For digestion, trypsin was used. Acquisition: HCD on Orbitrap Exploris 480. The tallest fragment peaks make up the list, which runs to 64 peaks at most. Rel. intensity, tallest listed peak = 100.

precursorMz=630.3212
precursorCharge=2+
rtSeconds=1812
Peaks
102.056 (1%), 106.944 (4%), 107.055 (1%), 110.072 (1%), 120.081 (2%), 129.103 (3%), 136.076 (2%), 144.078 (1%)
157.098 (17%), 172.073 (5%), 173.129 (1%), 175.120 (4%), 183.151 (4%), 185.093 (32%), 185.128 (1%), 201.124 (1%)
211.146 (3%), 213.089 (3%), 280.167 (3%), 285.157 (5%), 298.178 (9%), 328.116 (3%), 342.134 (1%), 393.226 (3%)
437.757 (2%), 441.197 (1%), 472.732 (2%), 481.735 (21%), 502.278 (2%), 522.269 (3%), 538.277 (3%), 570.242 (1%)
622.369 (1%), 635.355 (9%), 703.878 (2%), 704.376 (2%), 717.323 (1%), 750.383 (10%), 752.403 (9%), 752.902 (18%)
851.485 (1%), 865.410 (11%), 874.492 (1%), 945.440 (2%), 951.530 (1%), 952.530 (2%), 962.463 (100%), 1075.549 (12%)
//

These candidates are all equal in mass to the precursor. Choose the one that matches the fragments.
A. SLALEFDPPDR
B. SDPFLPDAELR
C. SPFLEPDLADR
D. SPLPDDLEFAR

Answer: D (SPLPDDLEFAR). How many b and y ions match? 2 for A, 1 for B, 4 for C and 12 for D.

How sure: very strong
Fragment ions: 175.120 -> y1 | 393.226 -> y3 | 522.269 -> y4 | 635.355 -> y5 | 750.383 -> y6 | 865.410 -> y7 | 962.463 -> y8 | 481.735 -> y8++ | 1075.549 -> y9 | 538.277 -> y9++ | 185.093 -> b2 | 298.178 -> b3 | 945.440 -> y8-NH3 | 472.732 -> y8-H2O++ | 280.167 -> b3-H2O | 157.098 -> a2 | 183.151 -> int(PL-CO) | 211.146 -> int(PL) | 213.089 -> int(PD) | 328.116 -> int(PDD) | 441.197 -> int(LPDD) | 570.242 -> int(PDDLE) | 102.056 -> imm E | 120.081 -> imm F